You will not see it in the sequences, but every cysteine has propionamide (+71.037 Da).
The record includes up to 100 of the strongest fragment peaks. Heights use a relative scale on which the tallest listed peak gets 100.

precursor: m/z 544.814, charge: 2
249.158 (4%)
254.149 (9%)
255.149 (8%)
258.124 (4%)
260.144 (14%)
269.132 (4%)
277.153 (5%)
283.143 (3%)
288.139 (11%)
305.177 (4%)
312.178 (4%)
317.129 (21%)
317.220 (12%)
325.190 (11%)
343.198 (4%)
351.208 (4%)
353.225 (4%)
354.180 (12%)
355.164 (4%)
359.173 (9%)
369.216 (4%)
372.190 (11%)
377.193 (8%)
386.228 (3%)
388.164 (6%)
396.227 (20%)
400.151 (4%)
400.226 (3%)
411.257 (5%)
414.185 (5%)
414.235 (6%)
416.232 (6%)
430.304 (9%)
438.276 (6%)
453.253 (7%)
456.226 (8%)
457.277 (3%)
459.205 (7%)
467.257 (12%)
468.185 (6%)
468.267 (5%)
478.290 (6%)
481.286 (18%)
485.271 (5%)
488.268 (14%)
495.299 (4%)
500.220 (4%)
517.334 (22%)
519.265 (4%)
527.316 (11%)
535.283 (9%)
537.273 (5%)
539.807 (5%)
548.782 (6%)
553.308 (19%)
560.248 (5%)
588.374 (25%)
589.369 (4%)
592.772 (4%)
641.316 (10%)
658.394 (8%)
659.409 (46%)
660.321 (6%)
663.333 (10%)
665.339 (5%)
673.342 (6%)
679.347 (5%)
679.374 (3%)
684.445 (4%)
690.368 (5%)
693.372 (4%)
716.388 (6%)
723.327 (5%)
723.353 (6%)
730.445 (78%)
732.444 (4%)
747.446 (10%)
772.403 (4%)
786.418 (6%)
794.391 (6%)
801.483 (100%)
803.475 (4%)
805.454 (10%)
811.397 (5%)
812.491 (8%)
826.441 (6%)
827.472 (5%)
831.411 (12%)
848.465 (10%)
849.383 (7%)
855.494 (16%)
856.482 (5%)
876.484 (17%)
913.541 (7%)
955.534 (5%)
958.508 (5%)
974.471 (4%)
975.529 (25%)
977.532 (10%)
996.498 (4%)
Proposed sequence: LCAAAASILGK, very high
Theoretical neutral mass: 1087.6060 Da | Share of listed intensity explained: 42% | Backbone bonds with an ion: 8 of 10 | Precursor neutral mass: 1087.613 Da | Residues whose order the peaks leave open: L9-K11
Marked peaks: 260.144: a2, 288.139: b2, 317.129: int. CAA, 317.220: y3, 343.198: int. AASI, 359.173: b3, 388.164: int. CAAA, 430.304: y4, 488.268: y10^2, 517.334: y5, 588.374: y6, 659.409: y7, 730.445: y8, 772.403: b8, 801.483: y9, 958.508: y10-17, 975.529: y10

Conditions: organism=Homo sapiens. The sample: material: cerebral cortex; clinical group: chronic traumatic encephalopathy; extract: sarkosyl-insoluble fraction. The digesting enzyme was trypsin. Instrument: timsTOF Pro.